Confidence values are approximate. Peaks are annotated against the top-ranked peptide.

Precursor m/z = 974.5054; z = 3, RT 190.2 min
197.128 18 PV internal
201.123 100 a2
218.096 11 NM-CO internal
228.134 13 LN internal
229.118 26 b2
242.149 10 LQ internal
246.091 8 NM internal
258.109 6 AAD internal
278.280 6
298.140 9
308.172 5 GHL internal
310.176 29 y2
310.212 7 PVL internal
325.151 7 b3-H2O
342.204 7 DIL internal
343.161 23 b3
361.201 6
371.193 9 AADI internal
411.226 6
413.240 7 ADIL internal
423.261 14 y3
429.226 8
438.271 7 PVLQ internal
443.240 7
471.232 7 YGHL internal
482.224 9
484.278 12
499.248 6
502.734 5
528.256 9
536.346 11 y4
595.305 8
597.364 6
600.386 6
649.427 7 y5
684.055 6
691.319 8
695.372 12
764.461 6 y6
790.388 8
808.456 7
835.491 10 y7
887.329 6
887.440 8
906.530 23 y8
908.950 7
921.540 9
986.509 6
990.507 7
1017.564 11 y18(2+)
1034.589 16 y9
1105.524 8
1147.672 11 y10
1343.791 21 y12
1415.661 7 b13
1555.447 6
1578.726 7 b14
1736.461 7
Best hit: DLNMDSLVYGHLGYPVLQAADILLYK
Confidence: confident, 99%
Could also be: none in contention
Mods: none
Formula: C135H209N31O39S
Calculated monoisotopic mass: 2920.5045 Da
Matched intensity: 68%
Source protein: Tryptophan--tRNA ligase (trpS, Q8KGF5)
Location: 124-149
Protein's organism: Chlorobaculum tepidum

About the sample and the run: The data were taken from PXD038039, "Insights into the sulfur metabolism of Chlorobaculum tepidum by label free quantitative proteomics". The analysed material came from Chlorobaculum tepidum TLS. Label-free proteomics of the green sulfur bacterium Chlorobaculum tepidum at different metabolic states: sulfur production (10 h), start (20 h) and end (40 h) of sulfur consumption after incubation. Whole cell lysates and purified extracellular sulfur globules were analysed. Sample conditions: material: whole cell lysate; time: 40 hours post incubation. Digestion: trypsin. Ions fragmented via HCD.